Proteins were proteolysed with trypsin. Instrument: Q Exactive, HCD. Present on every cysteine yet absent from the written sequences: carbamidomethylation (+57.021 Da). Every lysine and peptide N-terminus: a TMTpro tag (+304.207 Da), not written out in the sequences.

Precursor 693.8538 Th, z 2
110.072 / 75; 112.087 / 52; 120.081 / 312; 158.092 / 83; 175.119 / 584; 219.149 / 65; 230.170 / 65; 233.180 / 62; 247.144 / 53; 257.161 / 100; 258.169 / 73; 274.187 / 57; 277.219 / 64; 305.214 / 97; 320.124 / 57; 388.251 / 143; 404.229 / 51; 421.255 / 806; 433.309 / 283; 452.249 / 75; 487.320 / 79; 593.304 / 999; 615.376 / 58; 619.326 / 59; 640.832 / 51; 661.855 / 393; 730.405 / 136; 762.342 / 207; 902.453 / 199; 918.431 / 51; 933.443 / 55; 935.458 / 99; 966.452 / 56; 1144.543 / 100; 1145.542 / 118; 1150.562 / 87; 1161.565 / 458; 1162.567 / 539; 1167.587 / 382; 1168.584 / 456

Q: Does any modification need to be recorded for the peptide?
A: Yes, oxidation on M1.

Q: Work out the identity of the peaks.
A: 175.119 is y_1+ +R, 274.187 is y_2+ +V, 421.255 is y_3+ +F, 593.304 is y_5+ +GD, 935.458 is y_8+ +VQD, 452.249 is b_1+ +M(ox), 966.452 is b_6+, 158.092 is y_1-NH3+, 257.161 is y_2-NH3+, 404.229 is y_3-NH3+, 918.431 is y_8-NH3+, 487.320 is b_2-CH4SO+, 615.376 is b_3-CH4SO+, 730.405 is b_4-CH4SO+, 902.453 is b_6-CH4SO+, 661.855 is p-CH4SO++, 219.149 is int FV-CO, 247.144 is int FV, 320.124 is int GDF, 112.087 is immonium R-NH3, 120.081 is immonium F, 305.214 is tag ion

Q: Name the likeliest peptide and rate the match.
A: {"M(ox)VQDGDFVR": 0.99}

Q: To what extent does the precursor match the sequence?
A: The m/z calculates to 693.8540, so the error is -0.2 ppm.

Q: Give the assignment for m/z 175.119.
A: It is y_1+ at m/z 175.119: the last residue (R), charge 1+.

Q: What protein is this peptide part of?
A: Peptidyl-prolyl cis-trans isomerase FKBP10 (FKBP10, Q96AY3), residues 170 to 178.